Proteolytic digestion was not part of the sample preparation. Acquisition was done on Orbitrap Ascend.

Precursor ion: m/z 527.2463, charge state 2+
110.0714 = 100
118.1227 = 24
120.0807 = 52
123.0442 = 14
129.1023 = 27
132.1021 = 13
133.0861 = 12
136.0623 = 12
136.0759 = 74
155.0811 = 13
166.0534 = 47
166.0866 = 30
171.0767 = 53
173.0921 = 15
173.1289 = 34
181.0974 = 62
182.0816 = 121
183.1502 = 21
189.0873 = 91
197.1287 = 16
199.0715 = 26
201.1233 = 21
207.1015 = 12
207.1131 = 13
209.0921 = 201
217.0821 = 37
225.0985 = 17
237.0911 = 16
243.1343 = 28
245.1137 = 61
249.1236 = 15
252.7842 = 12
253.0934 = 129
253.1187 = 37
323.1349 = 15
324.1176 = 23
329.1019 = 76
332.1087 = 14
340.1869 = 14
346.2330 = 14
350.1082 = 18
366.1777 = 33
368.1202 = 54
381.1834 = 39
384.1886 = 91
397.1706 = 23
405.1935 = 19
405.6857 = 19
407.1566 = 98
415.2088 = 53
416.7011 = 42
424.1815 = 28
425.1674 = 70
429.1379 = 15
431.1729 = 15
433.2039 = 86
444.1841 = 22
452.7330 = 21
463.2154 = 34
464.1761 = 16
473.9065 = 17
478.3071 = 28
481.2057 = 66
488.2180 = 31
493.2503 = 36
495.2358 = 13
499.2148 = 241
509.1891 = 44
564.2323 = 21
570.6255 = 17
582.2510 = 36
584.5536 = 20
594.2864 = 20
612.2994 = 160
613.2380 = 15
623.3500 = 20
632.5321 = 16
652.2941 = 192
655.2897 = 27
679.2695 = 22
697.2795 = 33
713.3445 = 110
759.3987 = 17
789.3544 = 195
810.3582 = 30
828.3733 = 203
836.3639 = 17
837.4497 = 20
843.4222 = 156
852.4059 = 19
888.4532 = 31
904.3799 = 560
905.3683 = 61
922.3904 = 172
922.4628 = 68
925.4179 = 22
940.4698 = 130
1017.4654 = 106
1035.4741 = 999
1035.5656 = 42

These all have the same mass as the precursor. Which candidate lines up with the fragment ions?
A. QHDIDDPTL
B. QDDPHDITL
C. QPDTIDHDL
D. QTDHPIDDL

The answer is C, QPDTIDHDL. b and y ions that find a matching peak: 4 for A, 5 for B, 9 for C and 4 for D.

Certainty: 99%
Annotation: 132.1021 (y1), 384.1886 (y3), 499.2148 (y4), 612.2994 (y5), 713.3445 (y6), 828.3733 (y7), 925.4179 (y8), 463.2154 (y8++), 922.3904 (b8), 366.1777 (y3-H2O), 481.2057 (y4-H2O), 594.2864 (y5-H2O), 810.3582 (y7-H2O), 405.6857 (y7-H2O++), 209.0921 (b2-NH3), 323.1349 (b3-H2O), 324.1176 (b3-NH3), 424.1815 (b4-H2O), 425.1674 (b4-NH3), 652.2941 (b6-H2O), 789.3544 (b7-H2O), 904.3799 (b8-H2O), 905.3683 (b8-NH3), 189.0873 (internal DT-CO), 199.0715 (internal DT-H2O), 217.0821 (internal DT), 225.0985 (internal DH-CO), 253.0934 (internal DH), 368.1202 (internal DHD), 110.0714 (immonium H)